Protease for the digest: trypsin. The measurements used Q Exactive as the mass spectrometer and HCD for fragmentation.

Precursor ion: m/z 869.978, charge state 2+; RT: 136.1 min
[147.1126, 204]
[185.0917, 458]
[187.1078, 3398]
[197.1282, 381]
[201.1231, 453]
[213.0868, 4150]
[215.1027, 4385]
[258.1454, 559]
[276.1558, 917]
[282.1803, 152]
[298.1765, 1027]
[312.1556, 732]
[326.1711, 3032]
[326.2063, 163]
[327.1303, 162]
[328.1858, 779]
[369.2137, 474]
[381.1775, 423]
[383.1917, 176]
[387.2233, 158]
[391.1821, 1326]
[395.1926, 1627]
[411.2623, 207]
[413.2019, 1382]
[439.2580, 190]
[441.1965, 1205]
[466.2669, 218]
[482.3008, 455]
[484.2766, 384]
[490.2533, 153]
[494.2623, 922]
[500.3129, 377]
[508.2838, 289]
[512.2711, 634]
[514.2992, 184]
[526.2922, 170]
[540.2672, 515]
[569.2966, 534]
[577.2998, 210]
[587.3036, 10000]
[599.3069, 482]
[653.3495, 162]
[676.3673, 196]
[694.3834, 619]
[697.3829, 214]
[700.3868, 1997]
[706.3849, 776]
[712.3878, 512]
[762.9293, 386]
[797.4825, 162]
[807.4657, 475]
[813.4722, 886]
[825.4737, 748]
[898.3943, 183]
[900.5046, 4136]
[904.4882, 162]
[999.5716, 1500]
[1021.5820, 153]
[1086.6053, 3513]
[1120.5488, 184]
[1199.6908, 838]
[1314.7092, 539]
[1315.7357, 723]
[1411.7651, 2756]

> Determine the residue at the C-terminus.
K (lysine).

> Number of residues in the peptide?
Length: 16 residues.

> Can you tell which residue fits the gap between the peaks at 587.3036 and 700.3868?
The difference is 113.0832, which corresponds to leucine or isoleucine (L/I), residue mass 113.0841.

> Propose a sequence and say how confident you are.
{"DVLPDISVSLLPVDEK": "99%"}

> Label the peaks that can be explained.
ion	m/z
y1	147.11
internal PD-CO	185.09
a2	187.11
internal PV	197.13
internal IS	201.12
internal PD	213.09
b2	215.10
y2-H2O	258.15
y2	276.16
internal PVD	312.16
internal LPD	326.17
b3	328.19
internal ISVS	387.22
y3	391.18
internal SLLP	411.26
internal PDIS	413.20
internal LPDI	439.26
internal PVDE	441.20
y4	490.25
a5	512.27
b5	540.27
y5-H2O	569.30
y5	587.30
internal PDISVS	599.31
b6	653.35
y13-H2O++	697.38
y6	700.39
y13++	706.38
y14++	762.93
y7	813.47
y8	900.50
y9	999.57
y10	1086.61
y11	1199.69
y12	1314.71
y13	1411.77

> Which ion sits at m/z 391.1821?
The m/z 391.1821 peak is y3, meaning the last 3 residues (DEK), charge 1+.

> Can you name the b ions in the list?
b2, b3, b5 and b6.